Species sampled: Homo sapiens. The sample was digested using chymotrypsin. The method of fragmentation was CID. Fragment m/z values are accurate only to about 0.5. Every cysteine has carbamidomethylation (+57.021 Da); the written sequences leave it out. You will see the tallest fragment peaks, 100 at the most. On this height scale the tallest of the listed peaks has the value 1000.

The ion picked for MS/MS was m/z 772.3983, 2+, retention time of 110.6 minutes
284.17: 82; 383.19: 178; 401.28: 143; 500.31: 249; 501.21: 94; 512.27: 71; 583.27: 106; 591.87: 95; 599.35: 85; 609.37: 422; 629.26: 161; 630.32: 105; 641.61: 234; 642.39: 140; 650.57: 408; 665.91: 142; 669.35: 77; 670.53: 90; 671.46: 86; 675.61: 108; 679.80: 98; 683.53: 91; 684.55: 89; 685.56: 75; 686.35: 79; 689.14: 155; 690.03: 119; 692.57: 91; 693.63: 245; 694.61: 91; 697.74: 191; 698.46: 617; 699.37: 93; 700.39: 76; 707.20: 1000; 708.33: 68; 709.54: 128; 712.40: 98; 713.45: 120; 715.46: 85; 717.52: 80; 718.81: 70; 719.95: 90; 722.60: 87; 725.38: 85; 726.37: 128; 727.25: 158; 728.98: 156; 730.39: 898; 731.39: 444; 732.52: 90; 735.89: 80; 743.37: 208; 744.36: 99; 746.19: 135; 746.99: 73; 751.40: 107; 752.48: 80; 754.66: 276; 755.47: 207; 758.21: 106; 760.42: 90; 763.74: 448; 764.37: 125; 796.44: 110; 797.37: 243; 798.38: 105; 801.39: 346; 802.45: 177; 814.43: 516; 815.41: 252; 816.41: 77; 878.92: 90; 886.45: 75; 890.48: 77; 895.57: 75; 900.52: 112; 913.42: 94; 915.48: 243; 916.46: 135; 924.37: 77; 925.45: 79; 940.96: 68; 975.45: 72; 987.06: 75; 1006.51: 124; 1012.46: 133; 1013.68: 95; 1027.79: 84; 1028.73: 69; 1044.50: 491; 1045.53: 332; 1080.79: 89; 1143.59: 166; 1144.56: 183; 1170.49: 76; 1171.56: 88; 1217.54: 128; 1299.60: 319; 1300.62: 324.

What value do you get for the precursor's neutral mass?
Neutral mass = 2 × (m/z − 1.00728) = 1542.782 Da.

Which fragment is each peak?
- y7, 730.39
- y8 +A, 801.39
- y9 +N, 915.48
- y10 +E, 1044.50
- y11 +V, 1143.59
- b4, 401.28
- b5 +V, 500.31
- b6 +E, 629.26
- b7 +N, 743.37
- b8 +A, 814.43
- b10 +PT, 1012.46
- b12 +GT, 1170.49
- b13 +E, 1299.60
- y7-H2O, 712.40
- b3-H2O, 284.17
- b4-H2O, 383.19
- b7-H2O, 725.38
- b7-NH3, 726.37
- b8-H2O, 796.44
- b8-NH3, 797.37
- p-H2O++, 763.74
- b5 isotope, 501.21
- y7 isotope, 731.39
- b7 isotope, 744.36
- b8-NH3 isotope, 798.38
- y8 isotope, 802.45
- b8 isotope, 815.41
- y9 isotope, 916.46
- y10 isotope, 1045.53
- b13 isotope, 1300.62

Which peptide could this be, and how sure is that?
1. DVSVVENAPTGTELL - 99%

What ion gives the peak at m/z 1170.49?
m/z 1170.49 is due to b12, that is, the first 12 residues (DVSVVENAPTGT), charge 1+.

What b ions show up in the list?
b4, b5, b6, b7, b8, b10, b12 and b13.